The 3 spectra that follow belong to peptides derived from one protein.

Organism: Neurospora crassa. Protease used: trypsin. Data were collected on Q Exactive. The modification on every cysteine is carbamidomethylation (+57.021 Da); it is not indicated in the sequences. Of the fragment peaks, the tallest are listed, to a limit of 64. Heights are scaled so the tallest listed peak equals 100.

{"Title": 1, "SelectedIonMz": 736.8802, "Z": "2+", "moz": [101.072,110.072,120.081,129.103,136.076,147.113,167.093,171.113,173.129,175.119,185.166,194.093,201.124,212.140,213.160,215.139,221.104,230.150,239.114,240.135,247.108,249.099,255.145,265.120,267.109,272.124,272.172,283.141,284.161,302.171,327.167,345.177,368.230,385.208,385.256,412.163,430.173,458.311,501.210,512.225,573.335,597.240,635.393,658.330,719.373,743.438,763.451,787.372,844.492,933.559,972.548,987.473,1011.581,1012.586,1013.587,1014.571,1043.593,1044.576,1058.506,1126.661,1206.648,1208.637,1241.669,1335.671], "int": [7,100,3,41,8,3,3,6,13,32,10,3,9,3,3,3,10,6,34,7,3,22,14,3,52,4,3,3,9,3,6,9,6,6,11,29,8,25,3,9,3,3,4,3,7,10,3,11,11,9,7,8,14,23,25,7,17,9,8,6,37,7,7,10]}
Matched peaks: 175.119 = y1; 458.311 = y4; 573.335 = y5; 743.438 = y7; 844.492 = y8; 972.548 = y9; 1043.593 = y10; 1206.648 = y11; 267.109 = b2; 430.173 = b3; 501.210 = b4; 249.099 = b2-H2O; 412.163 = b3-H2O; 239.114 = a2; 171.113 = int AV; 185.166 = int VL-CO; 213.160 = int VL; 385.208 = int AVDV; 101.072 = Imm-Q; 110.072 = Imm-H; 136.076 = Imm-Y
Candidate sequences:
* HEYAQTAVDVLAR: 99%

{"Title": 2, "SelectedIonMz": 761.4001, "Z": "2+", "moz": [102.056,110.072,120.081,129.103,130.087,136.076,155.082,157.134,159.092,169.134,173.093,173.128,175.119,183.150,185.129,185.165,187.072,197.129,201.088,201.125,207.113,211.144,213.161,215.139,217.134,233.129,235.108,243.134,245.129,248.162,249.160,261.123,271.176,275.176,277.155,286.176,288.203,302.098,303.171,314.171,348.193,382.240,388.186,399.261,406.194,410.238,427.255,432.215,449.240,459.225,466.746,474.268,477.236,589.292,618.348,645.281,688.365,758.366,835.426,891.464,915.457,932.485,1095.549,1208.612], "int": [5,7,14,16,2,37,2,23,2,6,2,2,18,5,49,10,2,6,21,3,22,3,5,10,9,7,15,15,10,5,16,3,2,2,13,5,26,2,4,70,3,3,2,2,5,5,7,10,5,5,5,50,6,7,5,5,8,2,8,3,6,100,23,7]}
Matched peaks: 175.119 = y1; 288.203 = y2; 474.268 = y4; 589.292 = y5; 688.365 = y6; 835.426 = y7; 932.485 = y8; 466.746 = y8²⁺; 1095.549 = y9; 185.129 = b2; 314.171 = b3; 427.255 = b4; 271.176 = y2-NH3; 915.457 = y8-NH3; 157.134 = a2; 286.176 = a3; 399.261 = a4; 173.093 = int AE-CO; 187.072 = int GE; 201.088 = int AE; 215.139 = int EL-CO; 217.134 = int PF-CO; 233.129 = int YP-CO; 243.134 = int EL; 245.129 = int PF; 249.160 = int LY-CO; 261.123 = int YP; 277.155 = int LY; 302.098 = int DGE; 388.186 = int ELY-H2O; 406.194 = int ELY; 459.225 = int PFVD; 477.236 = int AELY; 102.056 = Imm-E; 120.081 = Imm-F; 136.076 = Imm-Y
Candidate sequences:
* IAELYPFVDGEIR: 99%

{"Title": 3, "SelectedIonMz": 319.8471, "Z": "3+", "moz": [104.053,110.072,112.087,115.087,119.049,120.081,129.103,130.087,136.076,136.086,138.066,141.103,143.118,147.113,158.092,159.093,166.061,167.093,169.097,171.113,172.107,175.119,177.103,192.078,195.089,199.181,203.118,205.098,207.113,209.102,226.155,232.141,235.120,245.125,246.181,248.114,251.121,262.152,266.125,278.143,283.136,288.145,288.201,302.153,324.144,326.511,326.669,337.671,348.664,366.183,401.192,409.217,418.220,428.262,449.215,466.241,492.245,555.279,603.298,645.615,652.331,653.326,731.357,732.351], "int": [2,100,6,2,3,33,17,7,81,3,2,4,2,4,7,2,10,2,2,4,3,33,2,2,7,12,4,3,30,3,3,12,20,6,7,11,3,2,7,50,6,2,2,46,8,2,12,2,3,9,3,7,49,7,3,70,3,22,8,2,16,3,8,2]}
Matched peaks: 175.119 = y1; 262.152 = y2; 409.217 = y3; 466.241 = y4; 603.298 = y5; 302.153 = y5²⁺; 337.671 = y6²⁺; 731.357 = y7; 366.183 = y7²⁺; 158.092 = y1-NH3; 245.125 = y2-NH3; 449.215 = y4-NH3; 199.181 = a2; 143.118 = int IG-CO; 167.093 = int HG-CO; 171.113 = int IG; 177.103 = int GF-CO; 195.089 = int HG; 205.098 = int GF; 209.102 = int AH; 266.125 = int GAH; 110.072 = Imm-H; 112.087 = Imm-R-NH3; 120.081 = Imm-F
Candidate sequences:
* LIGAHGFSR: 99%

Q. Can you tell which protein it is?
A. glycerol-3-phosphate dehydrogenase (NCU05454, F5HHQ6).

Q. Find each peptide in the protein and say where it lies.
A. LIGAHGFSR (504-512), IAELYPFVDGEIR (561-573), HEYAQTAVDVLAR (578-590).

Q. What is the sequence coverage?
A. 35 of 694 residues, which is 5%.